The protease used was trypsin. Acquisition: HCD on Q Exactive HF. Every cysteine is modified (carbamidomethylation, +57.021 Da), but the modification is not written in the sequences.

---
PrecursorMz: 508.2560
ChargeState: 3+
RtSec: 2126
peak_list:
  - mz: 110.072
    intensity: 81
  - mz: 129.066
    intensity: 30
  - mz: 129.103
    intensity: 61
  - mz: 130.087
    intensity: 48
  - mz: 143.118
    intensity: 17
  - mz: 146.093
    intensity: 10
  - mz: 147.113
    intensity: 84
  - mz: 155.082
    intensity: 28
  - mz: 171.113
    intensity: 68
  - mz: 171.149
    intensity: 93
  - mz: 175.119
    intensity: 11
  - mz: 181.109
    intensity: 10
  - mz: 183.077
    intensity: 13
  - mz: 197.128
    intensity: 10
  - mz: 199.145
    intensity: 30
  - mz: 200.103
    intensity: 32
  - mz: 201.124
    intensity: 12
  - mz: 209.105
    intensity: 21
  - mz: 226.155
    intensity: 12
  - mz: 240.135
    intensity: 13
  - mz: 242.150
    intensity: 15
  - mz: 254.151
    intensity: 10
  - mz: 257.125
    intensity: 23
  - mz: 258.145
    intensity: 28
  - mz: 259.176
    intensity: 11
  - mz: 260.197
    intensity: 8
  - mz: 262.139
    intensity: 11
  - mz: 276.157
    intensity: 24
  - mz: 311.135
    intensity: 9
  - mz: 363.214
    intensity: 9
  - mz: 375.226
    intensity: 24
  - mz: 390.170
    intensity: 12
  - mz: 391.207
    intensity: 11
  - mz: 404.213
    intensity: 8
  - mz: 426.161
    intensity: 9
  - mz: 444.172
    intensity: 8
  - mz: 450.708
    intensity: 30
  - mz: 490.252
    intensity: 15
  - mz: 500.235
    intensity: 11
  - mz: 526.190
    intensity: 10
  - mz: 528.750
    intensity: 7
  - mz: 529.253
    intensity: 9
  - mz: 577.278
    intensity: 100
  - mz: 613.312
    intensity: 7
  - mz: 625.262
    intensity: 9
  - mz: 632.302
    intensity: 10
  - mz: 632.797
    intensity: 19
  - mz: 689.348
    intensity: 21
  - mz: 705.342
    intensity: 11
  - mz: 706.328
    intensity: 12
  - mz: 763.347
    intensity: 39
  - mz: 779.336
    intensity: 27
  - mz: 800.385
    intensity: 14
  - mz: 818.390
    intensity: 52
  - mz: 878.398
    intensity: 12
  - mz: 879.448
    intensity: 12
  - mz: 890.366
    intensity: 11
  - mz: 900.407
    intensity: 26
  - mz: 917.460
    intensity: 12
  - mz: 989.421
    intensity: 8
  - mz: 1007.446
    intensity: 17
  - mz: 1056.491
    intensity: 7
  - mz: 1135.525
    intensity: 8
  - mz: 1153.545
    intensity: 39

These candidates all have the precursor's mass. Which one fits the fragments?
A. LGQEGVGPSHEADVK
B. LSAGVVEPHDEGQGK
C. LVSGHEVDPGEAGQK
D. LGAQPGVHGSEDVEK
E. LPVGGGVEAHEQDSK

Pick D, LGAQPGVHGSEDVEK.

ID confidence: 0.99
Fragment assignments:
577.278	y11++
147.113	y1
110.072	immonium H
171.113	b2
129.103	y1-H2O
130.087	y1-NH3
763.347	y7
1153.545	y11
200.103	int(AQ)
129.066	int(GA)
450.708	y8++
258.145	y2-H2O
155.082	int(PG)
900.407	y8
375.226	y3
276.157	y2
257.125	int(GAQ)
632.797	y12-NH3++
143.118	a2
242.150	b3
490.252	y4
706.328	y6
391.207	int(PGVH)
705.342	y14++
500.235	y9++
254.151	int(PGV)
632.302	y12-H2O++
529.253	y10++ 13C
1135.525	y11-H2O
528.750	y10++
1056.491	y10